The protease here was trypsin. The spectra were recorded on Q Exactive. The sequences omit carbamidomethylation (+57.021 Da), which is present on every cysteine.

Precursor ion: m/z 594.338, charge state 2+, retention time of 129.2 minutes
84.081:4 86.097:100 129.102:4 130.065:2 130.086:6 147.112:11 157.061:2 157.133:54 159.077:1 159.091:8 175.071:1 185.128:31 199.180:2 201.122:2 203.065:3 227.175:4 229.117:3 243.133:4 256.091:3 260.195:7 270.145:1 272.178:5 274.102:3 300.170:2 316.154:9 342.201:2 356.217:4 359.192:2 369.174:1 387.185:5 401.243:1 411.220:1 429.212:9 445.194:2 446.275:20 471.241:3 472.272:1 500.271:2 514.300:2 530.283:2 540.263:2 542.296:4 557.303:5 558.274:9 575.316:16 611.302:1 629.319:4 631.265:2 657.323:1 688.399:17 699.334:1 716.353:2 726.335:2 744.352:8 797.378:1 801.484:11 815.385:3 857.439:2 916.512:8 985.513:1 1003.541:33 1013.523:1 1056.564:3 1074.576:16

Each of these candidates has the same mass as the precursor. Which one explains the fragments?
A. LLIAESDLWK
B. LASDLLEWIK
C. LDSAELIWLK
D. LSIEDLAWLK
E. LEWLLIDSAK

B (LASDLLEWIK). Ion matches (b and y): 4 for A, 13 for B, 10 for C, 6 for D and 5 for E.

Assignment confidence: confident, 99%
Interpreted peaks:
  147.112 y1
  260.195 y2
  446.275 y3
  575.316 y4
  688.399 y5
  801.484 y6
  401.243 y6^2+
  916.512 y7
  1003.541 y8
  1074.576 y9
  185.128 b2
  387.185 b4
  500.271 b5
  129.102 y1-H2O
  130.086 y1-NH3
  557.303 y4-H2O
  1056.564 y9-H2O
  369.174 b4-H2O
  157.133 a2
  359.192 a4
  472.272 a5
  159.077 internal AS
  175.071 internal SD-CO
  199.180 internal LL-CO
  201.122 internal DL-CO
  203.065 internal SD
  227.175 internal LL
  229.117 internal DL
  243.133 internal LE
  256.091 internal ASD-H2O
  274.102 internal ASD
  300.170 internal WI
  342.201 internal DLL
  356.217 internal LLE
  429.212 internal LEW
  471.241 internal DLLE
  542.296 internal LLEW
  84.081 Imm-K-NH3
  86.097 Imm-L/I
  159.091 Imm-W